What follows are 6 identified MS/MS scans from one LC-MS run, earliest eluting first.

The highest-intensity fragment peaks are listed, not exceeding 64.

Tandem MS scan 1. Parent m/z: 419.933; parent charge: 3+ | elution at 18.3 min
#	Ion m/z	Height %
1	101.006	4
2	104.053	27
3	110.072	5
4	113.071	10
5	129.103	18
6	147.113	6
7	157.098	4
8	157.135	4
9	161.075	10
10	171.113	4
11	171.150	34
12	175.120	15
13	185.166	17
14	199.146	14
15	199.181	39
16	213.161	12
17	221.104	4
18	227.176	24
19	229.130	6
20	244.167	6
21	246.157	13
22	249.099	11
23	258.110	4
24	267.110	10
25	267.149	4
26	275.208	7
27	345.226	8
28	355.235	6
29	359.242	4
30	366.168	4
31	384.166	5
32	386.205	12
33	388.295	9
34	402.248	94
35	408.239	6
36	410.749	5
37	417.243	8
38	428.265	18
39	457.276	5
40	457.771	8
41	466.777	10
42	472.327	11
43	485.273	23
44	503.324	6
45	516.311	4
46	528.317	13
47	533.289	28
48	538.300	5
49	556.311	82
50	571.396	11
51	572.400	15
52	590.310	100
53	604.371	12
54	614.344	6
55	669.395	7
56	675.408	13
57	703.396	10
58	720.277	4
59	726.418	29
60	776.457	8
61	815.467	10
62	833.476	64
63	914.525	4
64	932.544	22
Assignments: y1 +K (147.113), y2 +K (275.208), y3 +I (388.295), y4 +D (503.324), y5 +T (604.371), y6 +A (675.408), y7 +T (776.457), y8 +G (833.476), y8++ (417.243), y9 +V (932.544), y9++ (466.777), y10++ +V (516.311), b2 +IL (227.176), y1-H2O (129.103), y8-H2O (815.467), y8-H2O++ (408.239), y9-H2O (914.525), y9-H2O++ (457.771), a2 (199.181)
Top hit: ILVVGTATDIKK
Confidence in the match: almost certain
PTMs: none
Molecular formula: C57H104N14O17
Calculated monoisotopic mass: 1256.7704 Da
Share of listed intensity explained: 28%
Neutral mass: 1256.777 Da
Probably mixed in: KGEAVALGMGVAR/3 at m/z 420.24, with y1 (175.120), y2 (246.157), y3 (345.226), b4 (386.205), y4 (402.248), b5 (485.273), y5 (533.289), b6 (556.311), y6 (590.310), b7 (669.395), y7 (703.396), b8 (726.418)

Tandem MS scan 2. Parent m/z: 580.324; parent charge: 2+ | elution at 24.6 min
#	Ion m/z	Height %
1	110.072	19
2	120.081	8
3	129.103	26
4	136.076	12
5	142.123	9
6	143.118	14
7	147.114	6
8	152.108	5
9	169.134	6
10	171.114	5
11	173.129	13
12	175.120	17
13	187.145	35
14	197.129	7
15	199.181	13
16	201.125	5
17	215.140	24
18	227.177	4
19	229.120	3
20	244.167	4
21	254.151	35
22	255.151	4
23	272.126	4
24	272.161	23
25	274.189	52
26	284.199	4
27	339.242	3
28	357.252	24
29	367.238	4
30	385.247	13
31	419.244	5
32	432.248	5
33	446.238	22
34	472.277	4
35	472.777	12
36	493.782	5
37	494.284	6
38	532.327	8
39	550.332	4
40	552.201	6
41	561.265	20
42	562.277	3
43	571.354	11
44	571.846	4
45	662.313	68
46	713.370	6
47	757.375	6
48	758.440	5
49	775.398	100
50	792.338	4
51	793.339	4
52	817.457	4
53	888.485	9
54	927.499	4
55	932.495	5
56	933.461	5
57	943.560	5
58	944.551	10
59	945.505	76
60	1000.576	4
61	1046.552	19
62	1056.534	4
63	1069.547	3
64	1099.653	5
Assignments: y1 +R (175.120), y2 +V (274.189), y4 +GD (446.238), y5 +D (561.265), y6 +T (662.313), y7 +L (775.398), y8 +I (888.485), y9 +G (945.505), y10 +T (1046.552), b2 +LT (215.140), b3 +G (272.161), b4 +I (385.247), y9-H2O (927.499), b2-H2O (197.129), b3-H2O (254.151), b4-H2O (367.238), a2 (187.145), a3 (244.167), a4 (357.252), GI-CO internal (143.118), GI internal (171.114), IL-CO internal (199.181), IL internal (227.177), GIL internal (284.199)
Top hit: LTGILTDGDVR
Confidence in the match: almost certain
PTMs: none
Molecular formula: C49H86N14O18
Calculated monoisotopic mass: 1158.6245 Da
Share of listed intensity explained: 69%
Neutral mass: 1158.633 Da
Probably mixed in: VDGVYDKDPMKHDDAVLFPR/4 at m/z 580.04, with b3 (272.126), y3 (419.244), y4 (532.327), y7 (817.457), y9 (1069.547)

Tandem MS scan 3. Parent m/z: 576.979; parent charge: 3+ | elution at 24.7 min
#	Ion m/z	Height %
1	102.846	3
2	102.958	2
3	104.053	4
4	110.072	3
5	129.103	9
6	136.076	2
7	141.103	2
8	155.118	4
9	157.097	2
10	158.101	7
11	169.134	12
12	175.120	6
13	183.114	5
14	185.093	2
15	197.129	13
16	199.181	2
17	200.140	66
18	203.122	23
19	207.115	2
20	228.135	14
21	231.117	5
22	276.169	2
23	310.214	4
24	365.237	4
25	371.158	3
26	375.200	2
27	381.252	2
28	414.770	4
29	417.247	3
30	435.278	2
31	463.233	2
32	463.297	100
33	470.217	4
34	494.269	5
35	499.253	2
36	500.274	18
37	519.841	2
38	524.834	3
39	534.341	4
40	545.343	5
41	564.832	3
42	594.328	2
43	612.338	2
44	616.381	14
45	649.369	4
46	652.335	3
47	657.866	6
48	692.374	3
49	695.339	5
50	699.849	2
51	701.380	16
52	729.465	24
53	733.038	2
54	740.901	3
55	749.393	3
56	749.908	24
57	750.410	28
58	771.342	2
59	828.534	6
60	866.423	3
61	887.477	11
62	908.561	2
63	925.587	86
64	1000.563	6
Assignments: y1 +R (175.120), y4 +VFL (534.341), y5 +D (649.369), y6 +T (750.410), y7 +H (887.477), y8 +L (1000.563), y9++ +K (564.832), y11++ +AD (657.866), y12++ +S (701.380), y13++ +P (749.908), y13+++ (500.274), b2 +MV (231.117), y12-H2O++ (692.374), y13-H2O++ (740.901), a2 (203.122), PSAD internal (371.158), PSADK internal (499.253), PSADKL internal (612.338), M immonium (104.053), H immonium (110.072)
Top hit: MVPSADKLHTDVFLR
Confidence in the match: almost certain
PTMs: none
Molecular formula: C77H125N21O22S
Calculated monoisotopic mass: 1727.9029 Da
Share of listed intensity explained: 28%
Neutral mass: 1727.915 Da
Probably mixed in: NIPVIAKLER/2 at m/z 576.86, with b2 (228.135), y3 (417.247), y4 (545.343), y5 (616.381), y6 (729.465), y7 (828.534), y8 (925.587)

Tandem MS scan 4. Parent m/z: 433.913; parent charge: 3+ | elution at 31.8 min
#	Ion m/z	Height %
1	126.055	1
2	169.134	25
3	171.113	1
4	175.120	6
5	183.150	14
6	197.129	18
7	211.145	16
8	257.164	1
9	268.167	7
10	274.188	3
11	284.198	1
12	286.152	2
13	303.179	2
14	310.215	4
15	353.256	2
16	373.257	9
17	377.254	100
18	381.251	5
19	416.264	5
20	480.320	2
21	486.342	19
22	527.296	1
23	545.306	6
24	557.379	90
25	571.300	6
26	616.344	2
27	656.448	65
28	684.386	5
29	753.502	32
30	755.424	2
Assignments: y1 +R (175.120), y2 +Q (303.179), y3 +L (416.264), y4 +E (545.306), y5 +A (616.344), b4 (571.300), b4++ (286.152), b5 +L (684.386), b6 +A (755.424), y4-H2O (527.296)
Top hit: WRLDLAELQR
Confidence in the match: highly likely
PTMs: none
Molecular formula: C58H94N18O16
Calculated monoisotopic mass: 1298.7095 Da
Share of listed intensity explained: 8%
Neutral mass: 1298.717 Da

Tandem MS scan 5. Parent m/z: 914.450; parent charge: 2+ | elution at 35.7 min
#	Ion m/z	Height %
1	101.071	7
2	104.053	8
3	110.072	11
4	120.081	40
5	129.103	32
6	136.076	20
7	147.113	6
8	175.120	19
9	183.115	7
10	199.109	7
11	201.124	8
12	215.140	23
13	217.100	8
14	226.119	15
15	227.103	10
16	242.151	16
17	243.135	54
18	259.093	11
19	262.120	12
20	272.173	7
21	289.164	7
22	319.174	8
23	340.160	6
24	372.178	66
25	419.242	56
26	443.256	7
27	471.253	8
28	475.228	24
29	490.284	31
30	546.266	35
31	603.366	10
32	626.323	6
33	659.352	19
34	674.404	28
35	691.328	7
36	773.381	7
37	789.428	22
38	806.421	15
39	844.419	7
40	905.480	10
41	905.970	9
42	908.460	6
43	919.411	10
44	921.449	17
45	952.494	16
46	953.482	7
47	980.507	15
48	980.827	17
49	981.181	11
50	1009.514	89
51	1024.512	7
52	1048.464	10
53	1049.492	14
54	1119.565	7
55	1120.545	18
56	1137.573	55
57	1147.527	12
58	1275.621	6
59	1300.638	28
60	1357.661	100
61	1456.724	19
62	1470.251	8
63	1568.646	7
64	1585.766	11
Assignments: y1 +R (175.120), y3 +PF (419.242), y4 +A (490.284), y5 +L (603.366), y6 +A (674.404), y7 +D (789.428), y8 +Y (952.494), y9 +G (1009.514), y10 +Q (1137.573), y11 +Y (1300.638), y12 +G (1357.661), y13 +V (1456.724), y14 +E (1585.766), b2 +IE (243.135), b3 +E (372.178), b4 +V (471.253), b6 +GY (691.328), y10-H2O (1119.565), y10-NH3 (1120.545), a2 (215.140), a4 (443.256), EE internal (259.093), Q immonium (101.071), F immonium (120.081), Y immonium (136.076)
Top hit: IEEVGYQGYDALAPFR
Confidence in the match: almost certain
PTMs: none
Molecular formula: C84H122N20O26
Calculated monoisotopic mass: 1826.8839 Da
Share of listed intensity explained: 63%
Neutral mass: 1826.885 Da

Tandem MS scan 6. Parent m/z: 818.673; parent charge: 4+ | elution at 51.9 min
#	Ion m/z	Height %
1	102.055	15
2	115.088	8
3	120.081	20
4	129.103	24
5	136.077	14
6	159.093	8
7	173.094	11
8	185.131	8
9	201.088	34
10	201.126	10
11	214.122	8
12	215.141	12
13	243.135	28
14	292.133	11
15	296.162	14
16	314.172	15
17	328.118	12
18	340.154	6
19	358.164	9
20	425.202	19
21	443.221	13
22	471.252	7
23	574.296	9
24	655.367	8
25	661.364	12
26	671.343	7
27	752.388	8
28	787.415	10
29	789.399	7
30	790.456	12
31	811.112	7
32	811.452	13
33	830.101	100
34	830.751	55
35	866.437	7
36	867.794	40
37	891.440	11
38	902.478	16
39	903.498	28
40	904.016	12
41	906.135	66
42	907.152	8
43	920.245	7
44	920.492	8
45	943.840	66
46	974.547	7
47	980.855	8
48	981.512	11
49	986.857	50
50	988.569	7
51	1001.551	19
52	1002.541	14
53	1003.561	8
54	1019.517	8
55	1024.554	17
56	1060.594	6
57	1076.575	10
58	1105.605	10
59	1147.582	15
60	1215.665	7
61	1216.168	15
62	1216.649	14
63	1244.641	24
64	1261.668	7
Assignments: y6 (661.364), y8 +DD (891.440), y9 +K (1019.517), y11 +AG (1147.582), y11++ (574.296), y14++ +GWL (752.388), y23++ (1244.641), y23+++ (830.101), y24+++ +I (867.794), y25+++ +D (906.135), y26+++ +L (943.840), y27+++ +E (986.857), y28+++ +L (1024.554), b2 +EA (201.088), b3 +L (314.172), b4 +E (443.221), b6 +LD (671.343), y1-H2O (129.103), b3-H2O (296.162), b4-H2O (425.202), b15-H2O++ (811.452), a1 (102.055), a2 (173.094), AL internal (185.131), LE-CO internal (215.141), LE internal (243.135), ELD-H2O internal (340.154), ELD internal (358.164), LELD internal (471.252), F immonium (120.081), W immonium (159.093)
Top hit: EALELDIPAELRAAFEGWLAGKDDAEASRK
Confidence in the match: highly likely
PTMs: none
Molecular formula: C144H227N39O48
Calculated monoisotopic mass: 3270.6521 Da
Share of listed intensity explained: 64%
Neutral mass: 3270.663 Da

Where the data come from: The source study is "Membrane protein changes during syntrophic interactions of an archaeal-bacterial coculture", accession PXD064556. The study's record names Nitratidesulfovibrio vulgaris str. Hildenborough and Methanococcus maripaludis S2. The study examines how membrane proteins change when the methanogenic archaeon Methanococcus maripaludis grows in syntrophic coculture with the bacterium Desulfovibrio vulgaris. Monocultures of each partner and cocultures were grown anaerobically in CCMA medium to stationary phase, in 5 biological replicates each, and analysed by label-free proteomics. Experimental condition: material: whole cells; medium: CCMA medium, anaerobic, 37 °C; time: stationary phase. Cleavage enzyme: trypsin. Acquisition: HCD on Orbitrap Exploris 480.